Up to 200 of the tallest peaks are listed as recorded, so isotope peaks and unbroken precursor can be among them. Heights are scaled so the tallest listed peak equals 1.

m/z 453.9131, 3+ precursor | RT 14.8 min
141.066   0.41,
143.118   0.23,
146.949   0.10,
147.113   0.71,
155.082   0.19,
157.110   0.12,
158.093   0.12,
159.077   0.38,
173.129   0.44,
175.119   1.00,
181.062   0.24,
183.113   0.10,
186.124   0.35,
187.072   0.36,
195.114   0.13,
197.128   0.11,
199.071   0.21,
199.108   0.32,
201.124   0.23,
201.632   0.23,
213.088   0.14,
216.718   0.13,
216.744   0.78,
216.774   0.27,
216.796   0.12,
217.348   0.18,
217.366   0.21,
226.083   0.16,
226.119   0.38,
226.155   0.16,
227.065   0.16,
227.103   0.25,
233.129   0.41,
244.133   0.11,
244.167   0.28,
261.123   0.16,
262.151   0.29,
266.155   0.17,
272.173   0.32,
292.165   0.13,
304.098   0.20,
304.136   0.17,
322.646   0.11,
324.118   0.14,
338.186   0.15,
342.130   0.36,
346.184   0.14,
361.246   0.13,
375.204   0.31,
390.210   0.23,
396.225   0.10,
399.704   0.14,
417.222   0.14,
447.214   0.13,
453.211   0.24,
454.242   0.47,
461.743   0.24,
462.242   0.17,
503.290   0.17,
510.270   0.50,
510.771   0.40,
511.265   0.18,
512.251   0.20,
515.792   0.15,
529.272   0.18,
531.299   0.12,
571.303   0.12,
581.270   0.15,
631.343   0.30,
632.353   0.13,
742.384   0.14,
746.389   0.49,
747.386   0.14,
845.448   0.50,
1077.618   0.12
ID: VTEGKVDQIQSR
Certainty: firm, 99%
Molecular formula: C56H98N18O21
Error: +1.5 ppm
Bond coverage: 8 of 11
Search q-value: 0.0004
Species: Bos taurus
Measured neutral mass: 1358.717 Da
Peak identities:
157.110 → y1-H2O
158.093 → y1-NH3
173.129 → a2
175.119 → y1
183.113 → b2-H2O
201.124 → b2
262.151 → y2
390.210 → y3
503.290 → y4
515.792 → y9^2+
571.303 → y10-H2O^2+
746.389 → y6
747.386 → y6 isotope
845.448 → y7

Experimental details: The sample was prepared from Bos taurus. The sample: material: anterior pituitary; time: 21 weeks of age. Enzymatic digestion was performed using trypsin. Peptides were fragmented with HCD and the spectra were recorded on Q Exactive HF.